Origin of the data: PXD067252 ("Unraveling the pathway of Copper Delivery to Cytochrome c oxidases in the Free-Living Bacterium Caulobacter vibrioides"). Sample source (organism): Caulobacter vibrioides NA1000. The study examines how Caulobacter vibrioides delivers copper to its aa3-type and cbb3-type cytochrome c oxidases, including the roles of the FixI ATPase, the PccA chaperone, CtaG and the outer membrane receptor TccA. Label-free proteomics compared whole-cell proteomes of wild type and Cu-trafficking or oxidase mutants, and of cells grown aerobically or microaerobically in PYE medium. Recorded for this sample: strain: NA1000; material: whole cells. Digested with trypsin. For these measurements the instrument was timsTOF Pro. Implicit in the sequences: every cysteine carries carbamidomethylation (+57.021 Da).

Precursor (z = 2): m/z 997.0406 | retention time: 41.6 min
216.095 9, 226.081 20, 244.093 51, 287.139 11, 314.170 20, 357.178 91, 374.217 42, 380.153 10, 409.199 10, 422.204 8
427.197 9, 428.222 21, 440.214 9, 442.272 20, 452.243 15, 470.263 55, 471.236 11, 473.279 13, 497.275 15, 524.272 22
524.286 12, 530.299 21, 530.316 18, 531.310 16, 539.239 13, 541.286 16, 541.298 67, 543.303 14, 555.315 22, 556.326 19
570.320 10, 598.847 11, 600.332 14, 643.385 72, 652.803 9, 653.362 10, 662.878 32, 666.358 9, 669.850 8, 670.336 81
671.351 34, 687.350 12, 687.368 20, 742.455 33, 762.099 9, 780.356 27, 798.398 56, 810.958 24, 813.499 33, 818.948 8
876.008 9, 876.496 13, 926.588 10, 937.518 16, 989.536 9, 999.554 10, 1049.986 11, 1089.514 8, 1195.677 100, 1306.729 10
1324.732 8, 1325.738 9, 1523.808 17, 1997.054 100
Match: DQILAEQPGDLAVLGVQAR
Match confidence: almost certain
Mods: none
Calculated monoisotopic mass: 1992.0640 Da
Precursor error: +1.3 ppm
Bond coverage: 13 of 18
Protein match: Putative DNA-binding domain-containing protein (CCNA_02999, A0A0H3CBZ9)
Residues: 12-30
Precursor neutral mass: 1992.067 Da
Fragment ions:
- 216.10: a2
- 226.08: b2-H2O
- 244.09: b2
- 314.17: int LAE
- 357.18: b3
- 374.22: y3
- 452.24: b4-H2O
- 470.26: b4
- 473.28: y4
- 524.27: b5-NH3
- 530.30: y5
- 541.30: b5
- 643.39: y6
- 653.36: y13-H2O++
- 670.34: b6
- 742.46: y7
- 798.40: b7
- 813.50: y8
- 818.95: y16++
- 926.59: y9
- 1195.68: y12
- 1306.73: y13-NH3
- 1523.81: y15